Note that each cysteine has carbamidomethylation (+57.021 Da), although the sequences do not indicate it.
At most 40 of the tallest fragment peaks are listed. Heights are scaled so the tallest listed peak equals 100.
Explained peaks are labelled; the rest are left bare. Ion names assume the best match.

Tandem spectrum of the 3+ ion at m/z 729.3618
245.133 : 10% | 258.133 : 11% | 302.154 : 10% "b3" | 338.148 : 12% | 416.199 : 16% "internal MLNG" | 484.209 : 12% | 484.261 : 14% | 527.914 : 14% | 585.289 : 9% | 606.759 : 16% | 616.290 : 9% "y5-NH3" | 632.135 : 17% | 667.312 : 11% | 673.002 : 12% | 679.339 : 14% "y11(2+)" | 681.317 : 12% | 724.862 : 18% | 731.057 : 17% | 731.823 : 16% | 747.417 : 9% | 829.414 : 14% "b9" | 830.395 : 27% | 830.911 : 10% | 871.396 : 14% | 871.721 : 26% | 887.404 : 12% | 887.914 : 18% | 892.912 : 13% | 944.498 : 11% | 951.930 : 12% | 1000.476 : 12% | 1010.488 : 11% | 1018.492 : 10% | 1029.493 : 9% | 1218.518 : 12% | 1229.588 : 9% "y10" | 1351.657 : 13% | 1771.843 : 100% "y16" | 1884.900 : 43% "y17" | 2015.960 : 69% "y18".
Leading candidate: GIMLNGGSVQHMSQLTQQEK
Match probability: 90%
Calculated monoisotopic mass: 2185.0620 Da | Precursor mass error: +0.7 ppm | Share of listed intensity explained: 40% | Cleavages seen: 5 of 19 | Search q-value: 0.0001 | Source protein: Ribonucleoside-diphosphate reductase, alpha chain (Fjoh_4065, A5FCJ4) | Position in protein: 463-482 | Organism: Flavobacterium johnsoniae | Measured neutral mass: 2185.064 Da

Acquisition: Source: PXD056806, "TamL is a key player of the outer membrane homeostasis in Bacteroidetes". The material is from Flavobacterium johnsoniae. Experimental condition: medium: CYE medium. The digest was prepared with trypsin. Spectrometer: timsTOF Pro.